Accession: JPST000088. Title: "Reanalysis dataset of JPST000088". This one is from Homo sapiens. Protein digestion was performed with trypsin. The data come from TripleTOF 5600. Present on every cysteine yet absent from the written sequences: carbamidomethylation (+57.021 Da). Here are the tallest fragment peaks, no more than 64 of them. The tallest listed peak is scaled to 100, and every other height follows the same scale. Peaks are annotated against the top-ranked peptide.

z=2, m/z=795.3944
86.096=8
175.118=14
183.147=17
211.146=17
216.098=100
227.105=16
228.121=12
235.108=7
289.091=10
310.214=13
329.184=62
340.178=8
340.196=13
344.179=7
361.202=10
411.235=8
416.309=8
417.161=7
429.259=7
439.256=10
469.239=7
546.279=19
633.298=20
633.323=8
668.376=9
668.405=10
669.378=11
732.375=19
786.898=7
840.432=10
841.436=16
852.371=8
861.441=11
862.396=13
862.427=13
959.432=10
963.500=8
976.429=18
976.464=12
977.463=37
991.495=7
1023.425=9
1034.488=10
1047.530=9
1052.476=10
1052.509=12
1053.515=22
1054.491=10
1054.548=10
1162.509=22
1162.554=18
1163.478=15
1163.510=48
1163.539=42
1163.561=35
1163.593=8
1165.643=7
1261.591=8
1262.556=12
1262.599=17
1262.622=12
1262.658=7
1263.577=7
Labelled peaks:
  175.118 y1
  361.202 y2
  546.279 y4
  633.298 y5
  732.375 y6
  976.464 y8
  1162.509 y9
  1261.591 y10
  216.098 b2
  329.184 b3
  959.432 y8-17
  86.096 imm L/I
Rank 1: TNLVWDEVSGQWR
How sure: confident, 99%
Molecular formula: C71H104N20O22
Monoisotopic mass: 1588.7634 Da
Mass error: +6.8 ppm
Cleavages seen: 9 of 12
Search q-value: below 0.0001
Observed mass: 1588.774 Da
Residues whose order the peaks leave open: T1-N2, D6-E7, G10-Q11